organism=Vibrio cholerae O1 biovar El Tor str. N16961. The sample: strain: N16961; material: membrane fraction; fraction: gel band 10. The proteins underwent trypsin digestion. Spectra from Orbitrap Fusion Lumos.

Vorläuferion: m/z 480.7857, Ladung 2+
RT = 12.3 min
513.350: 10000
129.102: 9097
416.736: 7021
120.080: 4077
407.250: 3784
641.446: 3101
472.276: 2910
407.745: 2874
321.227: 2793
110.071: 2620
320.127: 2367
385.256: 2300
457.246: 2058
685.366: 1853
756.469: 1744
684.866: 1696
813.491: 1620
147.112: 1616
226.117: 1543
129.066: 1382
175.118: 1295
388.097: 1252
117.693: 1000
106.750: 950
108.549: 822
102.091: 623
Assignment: FGDKPLRK - 0.99
Modifications: none; Molecular formula: C44H73N13O11; Calculated monoisotopic mass: 959.5553 Da; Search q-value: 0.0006; Protein: Cell division protein ZipA (zipA, Q9KTD2); Protein's organism: Vibrio cholerae; Neutral mass: 959.557 Da
Ion assignments: 147.112 [y1] | 513.350 [y4] | 641.446 [y5] | 321.227 [y5++] | 756.469 [y6] | 813.491 [y7] | 407.250 [y7++] | 320.127 [b3] | 129.102 [y1-H2O] | 472.276 [precursor-NH3++] | 120.080 [imm(F)]